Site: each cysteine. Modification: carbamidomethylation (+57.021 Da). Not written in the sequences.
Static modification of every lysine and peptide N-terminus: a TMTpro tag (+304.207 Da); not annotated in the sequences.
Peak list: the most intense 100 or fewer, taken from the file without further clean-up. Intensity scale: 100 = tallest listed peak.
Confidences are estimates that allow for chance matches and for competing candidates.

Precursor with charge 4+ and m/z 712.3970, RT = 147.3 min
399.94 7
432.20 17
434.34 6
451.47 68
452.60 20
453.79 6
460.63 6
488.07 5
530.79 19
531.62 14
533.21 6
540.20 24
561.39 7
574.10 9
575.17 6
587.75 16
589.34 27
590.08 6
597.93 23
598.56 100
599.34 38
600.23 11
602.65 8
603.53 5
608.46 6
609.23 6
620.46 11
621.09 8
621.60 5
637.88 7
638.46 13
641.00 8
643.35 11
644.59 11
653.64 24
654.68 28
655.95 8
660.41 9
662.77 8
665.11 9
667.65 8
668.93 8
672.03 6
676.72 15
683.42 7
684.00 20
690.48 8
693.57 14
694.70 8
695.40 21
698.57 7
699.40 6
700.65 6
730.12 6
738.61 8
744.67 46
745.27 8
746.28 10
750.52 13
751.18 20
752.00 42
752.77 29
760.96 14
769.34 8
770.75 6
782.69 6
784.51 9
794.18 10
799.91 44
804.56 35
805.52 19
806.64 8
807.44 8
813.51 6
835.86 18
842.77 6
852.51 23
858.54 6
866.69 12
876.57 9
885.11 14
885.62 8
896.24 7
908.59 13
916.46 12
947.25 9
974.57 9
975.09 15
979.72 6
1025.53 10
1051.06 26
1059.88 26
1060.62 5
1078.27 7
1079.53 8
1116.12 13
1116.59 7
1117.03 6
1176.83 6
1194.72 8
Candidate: GQESVGSEVETLSIQVTSLFK (probable, 90%)
Elemental formula: C113[13C]14H210N26[15N]4O42
Theoretical neutral mass: 2845.5570 Da
Cleavages seen: 7 of 20
Precursor neutral mass: 2845.559 Da
Identified fragments: 451.47 y1, 452.60 y1 M+1, 598.56 y2, 693.57 y3-H2O, 752.00 b12-H2O++, 760.96 b12++, 804.56 b13++, 835.86 y12++, 885.11 y13++, 974.57 b16++, 1060.62 b8-H2O

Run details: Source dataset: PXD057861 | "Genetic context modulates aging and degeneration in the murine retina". The biological source of the sample is Mus musculus. The protease here was trypsin. Instrument: Orbitrap Eclipse; fragmentation: CID. Fragment masses are of low resolution, good to about 0.5 m/z.